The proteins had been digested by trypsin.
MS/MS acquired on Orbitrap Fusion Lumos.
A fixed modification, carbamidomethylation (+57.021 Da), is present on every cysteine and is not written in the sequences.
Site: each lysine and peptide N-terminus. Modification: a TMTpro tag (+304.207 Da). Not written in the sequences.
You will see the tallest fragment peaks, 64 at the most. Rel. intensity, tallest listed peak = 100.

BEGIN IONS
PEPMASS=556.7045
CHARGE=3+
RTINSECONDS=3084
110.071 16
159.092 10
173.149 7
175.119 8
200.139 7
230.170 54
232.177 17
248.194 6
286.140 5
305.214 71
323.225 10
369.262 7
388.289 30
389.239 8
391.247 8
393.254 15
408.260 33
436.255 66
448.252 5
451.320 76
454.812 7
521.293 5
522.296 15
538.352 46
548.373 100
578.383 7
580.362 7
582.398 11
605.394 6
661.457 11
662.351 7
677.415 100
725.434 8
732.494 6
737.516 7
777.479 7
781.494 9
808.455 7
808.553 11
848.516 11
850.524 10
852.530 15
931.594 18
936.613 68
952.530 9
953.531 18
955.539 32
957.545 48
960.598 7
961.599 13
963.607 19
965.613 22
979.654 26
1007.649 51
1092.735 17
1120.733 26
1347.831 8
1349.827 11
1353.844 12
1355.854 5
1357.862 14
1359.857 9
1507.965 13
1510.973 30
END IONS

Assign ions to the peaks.
ion	m/z
y1	451.320
y2	548.373
y3	661.457
y4	732.494
y6	931.594
b1	737.516
b1^2	369.262
b2	808.553
b3	936.613
b4	1007.649
b5	1120.733
a4	979.654
a5	1092.735
intact tag	305.214

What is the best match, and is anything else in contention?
{"KAQALPK": 0.99}

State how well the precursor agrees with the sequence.
That is an error of +0.1 ppm, since the calculated m/z is 556.7045.

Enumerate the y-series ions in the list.
y1, y2, y3, y4 and y6.